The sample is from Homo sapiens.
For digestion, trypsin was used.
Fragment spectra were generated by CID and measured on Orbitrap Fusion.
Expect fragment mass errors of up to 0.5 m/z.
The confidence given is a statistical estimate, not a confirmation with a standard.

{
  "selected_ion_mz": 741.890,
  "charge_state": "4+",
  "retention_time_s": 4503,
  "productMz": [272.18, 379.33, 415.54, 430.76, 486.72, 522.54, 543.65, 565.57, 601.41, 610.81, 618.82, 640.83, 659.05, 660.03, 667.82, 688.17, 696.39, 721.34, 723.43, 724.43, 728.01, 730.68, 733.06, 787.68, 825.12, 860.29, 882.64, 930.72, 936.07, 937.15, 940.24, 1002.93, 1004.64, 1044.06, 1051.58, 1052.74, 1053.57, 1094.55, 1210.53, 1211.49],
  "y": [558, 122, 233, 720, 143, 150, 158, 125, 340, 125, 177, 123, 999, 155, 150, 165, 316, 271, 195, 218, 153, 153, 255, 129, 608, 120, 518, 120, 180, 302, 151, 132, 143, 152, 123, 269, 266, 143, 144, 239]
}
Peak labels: {"y6": 860.29, "y6²⁺": 430.76, "y10²⁺": 667.82, "y11²⁺": 696.39, "y14²⁺": 825.12, "y15²⁺": 882.64, "y16²⁺": 940.24, "y17²⁺": 1004.64, "b3²⁺": 379.33, "b7²⁺": 601.41, "b8²⁺": 659.05, "b14-H2O²⁺": 936.07, "b16-H2O²⁺": 1044.06}
Suggested sequence: [TMT6plex]-K[TMT6plex]AVAEEDN[Deamidated]GSIGEETDSSPGRK[TMT6plex], probable
Modifications: a TMT 6/10/11-plex tag on the N-terminus, a TMT 6/10/11-plex tag on K1, deamidation on N8 and a TMT 6/10/11-plex tag on K22 | Chemical formula: C115[13C]12H209N30[15N]3O47 | Calculated monoisotopic mass: 2963.5292 Da | Intensity explained: 46% | Backbone bonds with an ion: 8 of 21 | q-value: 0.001 | From protein: Stromal interaction molecule 1 (STIM1, Q13586) | Taxon: Homo sapiens